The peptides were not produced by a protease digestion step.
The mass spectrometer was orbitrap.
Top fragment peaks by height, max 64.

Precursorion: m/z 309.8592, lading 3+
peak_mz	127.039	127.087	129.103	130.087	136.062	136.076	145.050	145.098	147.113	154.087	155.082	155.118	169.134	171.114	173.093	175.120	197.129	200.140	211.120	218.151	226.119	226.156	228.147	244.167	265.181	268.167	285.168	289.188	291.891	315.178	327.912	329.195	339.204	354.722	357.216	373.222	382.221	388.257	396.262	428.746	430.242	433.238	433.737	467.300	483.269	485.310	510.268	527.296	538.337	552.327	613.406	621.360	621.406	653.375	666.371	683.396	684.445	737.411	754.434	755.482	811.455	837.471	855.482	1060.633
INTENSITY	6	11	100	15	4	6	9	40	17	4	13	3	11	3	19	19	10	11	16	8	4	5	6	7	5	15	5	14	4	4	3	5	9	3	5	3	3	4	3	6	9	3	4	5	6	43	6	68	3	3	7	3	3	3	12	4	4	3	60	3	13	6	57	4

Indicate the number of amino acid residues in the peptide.
A total of 10 residues.

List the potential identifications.
ATAAKPVAAK
Match confidence: very strong

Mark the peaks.
129.103 [y1-H2O], 130.087 [y1-NH3], 145.098 [y3++], 147.113 [y1], 155.082 [b2-H2O], 173.093 [b2], 200.140 [y2-H2O], 218.151 [y2], 226.119 [b3-H2O], 268.167 [internal PVA], 289.188 [y3], 339.204 [internal PVAA], 388.257 [y4], 396.262 [internal AKPV], 485.310 [y5], 613.406 [y6], 684.445 [y7], 755.482 [y8]

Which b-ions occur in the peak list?
b2.

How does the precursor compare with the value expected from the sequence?
m/z (calc) = 309.8589; error = +0.9 ppm.